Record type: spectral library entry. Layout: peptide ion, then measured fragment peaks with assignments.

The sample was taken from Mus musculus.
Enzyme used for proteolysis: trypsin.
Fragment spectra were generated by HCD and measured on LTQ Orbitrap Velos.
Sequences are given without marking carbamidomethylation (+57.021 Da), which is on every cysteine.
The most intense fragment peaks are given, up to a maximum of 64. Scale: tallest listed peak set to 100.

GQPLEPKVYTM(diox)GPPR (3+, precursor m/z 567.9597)
1114.593/17
1113.603/29 b10
1111.608/14
952.449/10 y8
889.427/9
888.451/16
872.444/16
853.380/21 y7
790.375/13
789.388/34
773.400/21
758.381/10
726.396/15
725.896/14
702.346/20
683.339/13
674.329/10
644.831/17 y11-H2O++
613.318/12
612.824/14
611.829/9
610.330/14
591.299/13
589.304/35 y10++
588.316/24
573.286/10
564.791/22
564.292/16
557.806/14
557.312/31 b10++
556.315/43
540.772/13 y9++
531.916/9
509.276/14
508.777/9
486.285/10
483.266/20
437.697/9
436.251/10
426.245/28 y4
416.685/30
369.222/10 y3
340.185/29 PLE internal
243.135/10
240.170/16
226.157/26
211.144/58
193.098/10
186.088/43 b2
183.149/100
181.097/10
175.119/26 y1
169.061/49 b2-NH3
162.091/11
158.092/11 a2
152.034/39
143.118/20
141.065/14
136.076/30 immonium Y
130.086/9
129.102/52
129.067/28
127.087/10
120.081/18
Confidence: very likely